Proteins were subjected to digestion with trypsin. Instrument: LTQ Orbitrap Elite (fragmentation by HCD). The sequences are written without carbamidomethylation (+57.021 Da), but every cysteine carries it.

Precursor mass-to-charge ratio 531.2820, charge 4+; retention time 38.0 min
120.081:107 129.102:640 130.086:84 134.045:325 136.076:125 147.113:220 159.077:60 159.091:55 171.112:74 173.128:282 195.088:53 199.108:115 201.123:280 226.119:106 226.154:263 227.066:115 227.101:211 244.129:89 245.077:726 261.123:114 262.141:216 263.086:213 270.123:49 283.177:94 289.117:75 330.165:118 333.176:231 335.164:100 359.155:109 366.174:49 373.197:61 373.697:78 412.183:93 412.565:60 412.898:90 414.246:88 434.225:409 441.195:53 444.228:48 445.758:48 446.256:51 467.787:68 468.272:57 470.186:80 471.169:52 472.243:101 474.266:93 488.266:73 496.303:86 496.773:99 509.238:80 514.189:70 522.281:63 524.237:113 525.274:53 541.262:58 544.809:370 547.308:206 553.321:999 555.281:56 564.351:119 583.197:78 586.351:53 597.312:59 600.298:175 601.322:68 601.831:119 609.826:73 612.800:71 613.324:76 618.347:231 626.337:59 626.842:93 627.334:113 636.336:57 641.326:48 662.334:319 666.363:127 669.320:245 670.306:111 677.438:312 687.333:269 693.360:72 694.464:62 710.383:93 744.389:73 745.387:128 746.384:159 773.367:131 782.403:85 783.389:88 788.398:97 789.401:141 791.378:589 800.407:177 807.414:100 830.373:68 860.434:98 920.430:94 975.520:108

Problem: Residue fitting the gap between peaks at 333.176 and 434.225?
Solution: The interval measures 101.049 and matches threonine (T), residue mass 101.048.

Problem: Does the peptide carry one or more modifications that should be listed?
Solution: None.

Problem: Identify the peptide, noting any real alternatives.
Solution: LGPKPALKEGNPEEDLTADK - 0.99

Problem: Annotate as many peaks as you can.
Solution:
y1-H2O	129.102
y1-NH3	130.086
y1	147.113
b2	171.112
y2-H2O	244.129
y2	262.141
int GPK	283.177
int DLT	330.165
y3	333.176
y4	434.225
b9++	467.787
int NPEE	470.186
int PEED	471.169
b10++	496.303
y9++	509.238
b11-NH3++	544.809
y5	547.308
b11++	553.321
b6	564.351
b17+++	597.312
y6	662.334
b13++	666.363
b7	677.438
y7-H2O	773.367
b15++	788.398
y7	791.378
y8	920.430

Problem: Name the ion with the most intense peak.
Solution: m/z 553.321, ion b11++, the first 11 residues (LGPKPALKEGN), charge 2+.

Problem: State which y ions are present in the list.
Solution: y1, y2, y3, y4, y5, y6, y7, y8 and y9.

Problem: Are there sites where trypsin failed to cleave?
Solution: 1 found, after K8.